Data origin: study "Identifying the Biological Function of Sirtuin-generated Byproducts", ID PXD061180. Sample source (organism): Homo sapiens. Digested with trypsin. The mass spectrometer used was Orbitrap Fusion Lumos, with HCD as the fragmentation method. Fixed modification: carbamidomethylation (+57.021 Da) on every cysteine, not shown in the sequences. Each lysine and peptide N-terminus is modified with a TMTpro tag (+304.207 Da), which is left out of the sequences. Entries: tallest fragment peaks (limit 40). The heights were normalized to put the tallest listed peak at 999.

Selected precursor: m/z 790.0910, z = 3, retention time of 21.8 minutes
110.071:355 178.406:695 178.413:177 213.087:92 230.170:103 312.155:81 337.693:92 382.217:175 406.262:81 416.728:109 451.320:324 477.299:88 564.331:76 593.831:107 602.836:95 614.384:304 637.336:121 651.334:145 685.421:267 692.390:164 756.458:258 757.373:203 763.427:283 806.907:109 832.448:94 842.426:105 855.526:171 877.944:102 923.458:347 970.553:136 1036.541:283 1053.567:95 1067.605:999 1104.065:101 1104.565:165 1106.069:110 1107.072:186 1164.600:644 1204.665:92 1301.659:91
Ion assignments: 451.320 y1, 614.384 y2, 685.421 y3, 756.458 y4, 855.526 y5, 970.553 y6, 1067.605 y7, 1204.665 y8, 602.836 y8^2, 406.262 b1, 477.299 b2, 564.331 b3, 692.390 b4, 763.427 b5, 923.458 b6, 1036.541 b7, 1164.600 b8, 1301.659 b9, 651.334 b9^2, 757.373 b11^2, 806.907 b12^2, 842.426 b13^2, 877.944 b14^2, 593.831 y8-H2O^2, 213.087 internal PD, 312.155 internal PDV, 110.071 H immonium
Match: TASQACLQHPDVAAYK
Certainty: near certain, 99%
PTMs: only the fixed ones; Chemical formula: C91[13C]14H168N24[15N]4O31S; Monoisotopic mass: 2367.2502 Da; Precursor error: +0.4 ppm; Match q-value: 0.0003; Protein match: Catenin alpha-1 (CTNNA1, P35221); Position in protein: 223-238; Species: Homo sapiens; Measured neutral mass: 2367.251 Da; Specificity: one end was not made by the enzyme; Order taken from the database: none